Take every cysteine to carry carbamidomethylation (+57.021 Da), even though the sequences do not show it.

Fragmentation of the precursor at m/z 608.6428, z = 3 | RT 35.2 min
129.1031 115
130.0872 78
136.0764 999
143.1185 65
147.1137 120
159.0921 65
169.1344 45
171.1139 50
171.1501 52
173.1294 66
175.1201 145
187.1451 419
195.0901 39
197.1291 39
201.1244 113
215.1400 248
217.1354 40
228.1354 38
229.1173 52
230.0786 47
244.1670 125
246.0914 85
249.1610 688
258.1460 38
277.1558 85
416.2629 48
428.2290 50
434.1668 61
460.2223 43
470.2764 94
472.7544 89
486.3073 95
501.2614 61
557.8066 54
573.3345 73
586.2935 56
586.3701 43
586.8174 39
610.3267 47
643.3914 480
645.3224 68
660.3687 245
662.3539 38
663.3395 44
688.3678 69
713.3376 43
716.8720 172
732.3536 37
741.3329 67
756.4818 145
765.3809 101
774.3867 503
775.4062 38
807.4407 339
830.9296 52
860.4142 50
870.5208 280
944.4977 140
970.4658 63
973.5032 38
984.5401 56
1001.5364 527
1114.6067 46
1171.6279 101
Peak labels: 136.0764 -> immonium Y, 143.1185 -> int. GL-28, 171.1139 -> int. GL, 175.1201 -> y1, 195.0901 -> int. GH, 201.1244 -> int. ID-28, 228.1354 -> int. GLG, 229.1173 -> int. ID, 230.0786 -> int. DGG, 249.1610 -> a2, 277.1558 -> b2, 472.7544 -> y8(2+), 486.3073 -> y4, 501.2614 -> y9(2+), 557.8066 -> y10(2+), 573.3345 -> y5, 660.3687 -> y6, 688.3678 -> y13(2+), 716.8720 -> y14(2+), 765.3809 -> y15-18(2+), 774.3867 -> y15(2+), 807.4407 -> y7, 830.9296 -> y16(2+), 944.4977 -> y8, 1114.6067 -> y10, 1171.6279 -> y11
Top candidate: YIDGGFGLGHFSSPLTR
Confidence: confident
Mods: none
Elemental formula: C84H122N22O24
Calculated mass: 1822.9002 Da
Matched intensity: 53%
Cleavages seen: 13 of 16
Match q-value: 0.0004
Protein match: Amine oxidase (G6PC1, F7DLT3)
Species: Equus caballus
Precursor neutral mass: 1822.907 Da
Probable second peptide in the scan: TLMNLGGLAVAR, 2+, precursor 608.35. Ions: 215.1400 -> b2, 416.2629 -> y4, 460.2223 -> b4, 586.3701 -> y6, 643.3914 -> y7, 756.4818 -> y8, 870.5208 -> y9

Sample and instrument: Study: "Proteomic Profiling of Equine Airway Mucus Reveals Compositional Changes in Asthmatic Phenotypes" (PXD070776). In terms of species, the sample is from Equus caballus. The sample: material: airway mucus from bronchoalveolar lavage fluid; extract: Alcian Blue precipitated mucus pellet, FASP tryptic digest. Digestion: trypsin. Setup: Q Exactive HF, HCD.